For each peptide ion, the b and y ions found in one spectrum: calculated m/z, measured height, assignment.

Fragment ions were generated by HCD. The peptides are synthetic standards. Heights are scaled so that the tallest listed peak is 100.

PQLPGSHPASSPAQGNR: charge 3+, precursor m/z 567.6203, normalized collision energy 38
175.119 8% y1
226.119 67% b2
321.670 3% y6++
339.203 10% b3
346.183 5% y3
359.188 2% b7++
474.242 6% y4
492.746 7% y10++
545.279 5% y5
561.276 1% y11++
580.309 3% b6
633.303 3% y13++
642.332 25% y6
681.829 23% y14++
717.368 3% b7
729.364 12% y7
738.371 4% y15++
816.396 28% y8
887.433 21% y9
984.486 100% y10
1121.545 2% y11
1265.598 3% y13
1362.651 3% y14

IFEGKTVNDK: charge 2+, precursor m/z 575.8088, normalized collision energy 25
147.113 2% y1
261.160 11% b2
376.183 2% y3
390.202 3% b3
445.733 8% y8++
519.267 20% y9++
576.299 100% y5
704.394 1% y6
761.415 9% y7
890.458 19% y8
1004.505 2% b9
1037.526 5% y9

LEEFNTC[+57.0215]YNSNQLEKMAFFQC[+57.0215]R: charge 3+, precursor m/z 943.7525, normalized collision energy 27
175.119 15% y1
243.134 100% b2
335.150 10% y2
372.177 55% b3
463.208 12% y3
519.245 11% b4
544.262 9% y8++
610.277 29% y4
633.288 9% b5
757.345 35% y5
786.377 11% y12++
828.382 53% y6
829.893 18% y13++
886.914 46% y14++
959.423 45% y7
968.446 49% y15++
1048.461 75% y16++
1087.518 30% y8
1098.985 78% y17++
1156.006 70% y18++
1216.560 25% y9
1229.541 36% y19++
1294.062 36% y20++
1329.644 10% y10
1772.821 12% y14

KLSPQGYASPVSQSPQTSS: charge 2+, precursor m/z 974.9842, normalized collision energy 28
193.082 2% y2
242.186 4% b2
294.130 3% y3
329.218 14% b3
422.188 3% y4
519.241 100% y5
554.330 8% b5
564.806 1% b11++
606.273 30% y6
608.322 1% b12++
672.351 2% b13++
715.867 10% b14++
734.332 3% y7
764.394 3% b15++
774.414 13% b7
821.364 8% y8
828.423 6% b16++
845.452 21% b8
878.947 9% b17++
922.463 4% b18++
932.484 36% b9
1017.485 16% y10
1029.536 1% b10
1104.517 6% y11
1128.605 24% b11
1175.554 1% y12
1215.637 6% b12
1343.695 5% b13
1430.727 3% b14

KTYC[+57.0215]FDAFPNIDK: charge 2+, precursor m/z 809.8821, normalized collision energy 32
147.113 20% y1
230.150 9% b2
262.140 41% y2
375.224 16% y3
393.213 5% b3
443.692 1% b7++
489.267 9% y4
553.244 4% b4
586.320 100% y5
700.312 5% b5
733.388 15% y6
804.425 14% y7
815.339 11% b6
886.376 14% b7
919.452 14% y8
1033.445 36% b8
1066.520 15% y9
1226.551 13% y10
1244.541 10% b10
1357.625 3% b11
1389.614 13% y11
1472.651 4% b12
1490.662 9% y12

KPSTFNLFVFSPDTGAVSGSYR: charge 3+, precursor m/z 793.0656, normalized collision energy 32
157.097 13% b3++
175.119 10% y1
226.155 4% b2
313.187 2% b3
338.182 7% y2
394.719 6% b7++
425.214 4% y3
449.225 1% y9++
468.253 5% b8++
482.236 24% y4
517.787 3% b9++
555.265 49% y11++
561.303 5% b5
569.268 67% y5
598.781 10% y12++
634.837 1% b11++
668.336 46% y6
675.346 16% b6
683.364 4% b12++
739.373 22% y7
788.430 45% b7
791.401 3% b14++
796.395 61% y8
897.442 60% y9
935.499 49% b8
1012.469 29% y10
1034.567 51% b9
1109.522 100% y11
1181.635 13% b10
1196.554 30% y12
1268.667 20% b11
1343.623 21% y13
1442.691 3% y14
1480.747 1% b13

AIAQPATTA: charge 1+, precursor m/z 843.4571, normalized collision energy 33
185.128 39% b2
191.103 4% y2
256.166 18% b3
292.150 17% y3
384.224 11% b4
460.240 100% y5
481.277 2% b5
552.314 3% b6
588.299 3% y6
653.362 2% b7

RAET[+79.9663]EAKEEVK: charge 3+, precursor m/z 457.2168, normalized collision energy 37
147.113 100% y1
228.146 25% b2
246.181 80% y2
316.684 15% y5++
352.203 33% y6++
357.188 43% b3
375.224 15% y3
504.266 66% y4
562.735 4% b9++
632.361 37% y5
703.398 26% y6
738.282 5% b6